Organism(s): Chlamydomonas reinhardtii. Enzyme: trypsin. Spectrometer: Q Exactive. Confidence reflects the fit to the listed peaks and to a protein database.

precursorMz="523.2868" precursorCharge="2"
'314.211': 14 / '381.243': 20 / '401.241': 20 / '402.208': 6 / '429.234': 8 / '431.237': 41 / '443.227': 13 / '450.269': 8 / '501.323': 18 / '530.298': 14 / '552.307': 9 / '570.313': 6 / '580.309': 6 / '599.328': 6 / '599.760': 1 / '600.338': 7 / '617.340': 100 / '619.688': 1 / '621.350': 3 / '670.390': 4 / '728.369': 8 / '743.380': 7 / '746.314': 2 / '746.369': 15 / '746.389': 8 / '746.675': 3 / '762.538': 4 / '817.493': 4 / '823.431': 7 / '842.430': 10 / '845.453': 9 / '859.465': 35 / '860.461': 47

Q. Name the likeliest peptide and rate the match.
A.
#1 SVLESVGAQR	confident, 99%

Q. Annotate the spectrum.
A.
- y4, 431.237
- y5, 530.298
- y6, 617.340
- y7, 746.389
- y8, 859.465
- b4, 429.234
- b8, 743.380
- y6-H2O, 599.328
- y7-H2O, 728.369
- y8-NH3, 842.430
- a4, 401.241